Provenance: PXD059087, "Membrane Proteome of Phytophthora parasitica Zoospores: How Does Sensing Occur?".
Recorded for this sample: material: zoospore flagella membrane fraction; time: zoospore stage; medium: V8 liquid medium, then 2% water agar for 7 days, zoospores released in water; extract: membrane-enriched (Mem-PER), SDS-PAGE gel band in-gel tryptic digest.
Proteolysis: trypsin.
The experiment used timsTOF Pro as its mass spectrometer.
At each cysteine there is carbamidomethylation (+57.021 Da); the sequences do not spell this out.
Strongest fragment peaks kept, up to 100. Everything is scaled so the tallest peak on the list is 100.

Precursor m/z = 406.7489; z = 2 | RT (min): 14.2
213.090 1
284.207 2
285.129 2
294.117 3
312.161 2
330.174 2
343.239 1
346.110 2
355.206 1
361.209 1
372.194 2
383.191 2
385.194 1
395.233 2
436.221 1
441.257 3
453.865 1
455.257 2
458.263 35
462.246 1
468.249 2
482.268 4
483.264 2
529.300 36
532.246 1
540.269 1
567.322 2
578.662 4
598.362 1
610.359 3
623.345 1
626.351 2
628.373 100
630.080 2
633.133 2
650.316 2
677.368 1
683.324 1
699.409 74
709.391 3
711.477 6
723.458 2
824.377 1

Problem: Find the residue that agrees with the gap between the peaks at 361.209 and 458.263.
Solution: They sit 97.054 apart, and that matches proline (P) (residue mass 97.053).

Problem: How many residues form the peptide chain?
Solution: The peptide has 8 residues.

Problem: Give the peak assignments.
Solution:
ion	m/z
y3	361.209
y4	458.263
y5	529.300
y6	628.373
y7	699.409
b6	567.322
y6-H2O	610.359
internal PD	213.090

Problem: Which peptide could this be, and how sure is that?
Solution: LAVAPDVK
Confidence: 99%
Other candidates: none found

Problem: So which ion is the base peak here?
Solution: m/z 628.373 corresponds to y6, i.e. the last 6 residues (VAPDVK), charge 1+.

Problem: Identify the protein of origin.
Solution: Glutamine--fructose-6-phosphate aminotransferase [isomerizing] (L917_13593, W2KPJ5), residues 318 to 325; the same sequence is also encoded elsewhere (other genes: 2).

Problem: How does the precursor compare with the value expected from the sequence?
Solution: A theoretical m/z of 406.7475 puts the error at +3.6 ppm.